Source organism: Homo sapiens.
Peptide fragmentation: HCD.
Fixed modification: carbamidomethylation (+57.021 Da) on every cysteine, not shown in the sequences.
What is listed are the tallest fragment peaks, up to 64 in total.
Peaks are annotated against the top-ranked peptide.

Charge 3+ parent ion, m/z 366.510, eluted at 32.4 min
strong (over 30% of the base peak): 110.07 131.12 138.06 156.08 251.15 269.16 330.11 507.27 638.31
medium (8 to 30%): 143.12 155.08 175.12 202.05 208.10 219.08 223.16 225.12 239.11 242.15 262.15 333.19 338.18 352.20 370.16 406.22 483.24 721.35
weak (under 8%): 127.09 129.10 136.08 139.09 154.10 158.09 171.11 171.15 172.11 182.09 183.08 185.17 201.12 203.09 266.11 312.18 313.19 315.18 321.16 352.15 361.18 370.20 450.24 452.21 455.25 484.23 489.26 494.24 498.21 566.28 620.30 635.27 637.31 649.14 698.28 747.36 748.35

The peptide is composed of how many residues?
Peptide length = 9 residues.

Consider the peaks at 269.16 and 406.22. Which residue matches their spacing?
Here the gap is 137.06, a match for histidine (H) with its residue mass of 137.06.

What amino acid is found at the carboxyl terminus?
H, that is, histidine.

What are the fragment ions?
156.08 is y1 +H, 269.16 is y2 +L, 406.22 is y3 +H, 507.27 is y4 +T, 638.31 is y5 +M, 242.15 is b2 +LQ, 313.19 is b3 +A, 251.15 is y2-H2O, 489.26 is y4-H2O, 620.30 is y5-H2O, 721.35 is y6-CH4SO, 225.12 is b2-NH3, 352.15 is internal MTH-H2O, 352.20 is internal THL, 370.16 is internal MTH, 483.24 is internal MTHL, 110.07 is H immonium

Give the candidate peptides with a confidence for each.
1. LQAM[+15.9949]MTHLH (fairly high, 90%)

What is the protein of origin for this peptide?
Forkhead box protein P1 (FOXP1, Q9H334), residues 362 to 370; number of other genes with the same peptide: 1.

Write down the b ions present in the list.
b2 and b3.

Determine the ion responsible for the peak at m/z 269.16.
The identity of the m/z 269.16 peak is y2: the last 2 residues (LH), charge 1+.

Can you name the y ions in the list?
y1, y2, y3, y4 and y5.